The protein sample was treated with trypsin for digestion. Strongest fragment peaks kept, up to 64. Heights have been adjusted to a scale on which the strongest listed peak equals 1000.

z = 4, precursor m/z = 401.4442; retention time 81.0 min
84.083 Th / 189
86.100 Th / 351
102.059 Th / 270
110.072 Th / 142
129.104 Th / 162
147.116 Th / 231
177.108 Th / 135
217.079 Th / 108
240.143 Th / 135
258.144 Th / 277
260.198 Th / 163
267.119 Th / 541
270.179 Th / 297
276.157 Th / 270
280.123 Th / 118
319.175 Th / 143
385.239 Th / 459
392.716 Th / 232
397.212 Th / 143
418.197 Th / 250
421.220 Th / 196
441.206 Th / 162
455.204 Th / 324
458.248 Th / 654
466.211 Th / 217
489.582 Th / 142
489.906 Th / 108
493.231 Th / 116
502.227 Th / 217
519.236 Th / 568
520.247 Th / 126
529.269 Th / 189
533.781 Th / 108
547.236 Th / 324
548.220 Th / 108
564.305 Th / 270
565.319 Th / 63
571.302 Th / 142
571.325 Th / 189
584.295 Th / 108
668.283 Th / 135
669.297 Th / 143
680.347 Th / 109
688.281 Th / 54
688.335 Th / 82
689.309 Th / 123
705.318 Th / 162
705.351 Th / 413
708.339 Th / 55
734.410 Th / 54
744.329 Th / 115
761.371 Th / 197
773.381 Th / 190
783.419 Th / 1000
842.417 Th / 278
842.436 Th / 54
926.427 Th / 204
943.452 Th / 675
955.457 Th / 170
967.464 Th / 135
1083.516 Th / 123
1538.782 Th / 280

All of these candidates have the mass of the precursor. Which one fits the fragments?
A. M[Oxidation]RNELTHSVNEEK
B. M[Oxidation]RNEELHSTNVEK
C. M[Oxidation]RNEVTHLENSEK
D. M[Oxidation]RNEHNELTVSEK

Answer: A

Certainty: 0.99
Identified fragments: 943.452 y8, 519.236 y4, 705.351 y6, 86.100 L/I immonium, 547.236 b4, 842.417 y7, 258.144 y2-H2O, 276.157 y2, 418.197 b3, 147.116 y1, 502.227 y4-NH3, 926.427 y8-NH3, 761.371 b6, 129.104 y1-H2O, 441.206 b7-NH3++, 110.072 H immonium, 967.464 b8-H2O, 520.247 y9-NH3++, 493.231 b8++, 744.329 b6-NH3, 584.295 y10-H2O++, 688.335 y6-NH3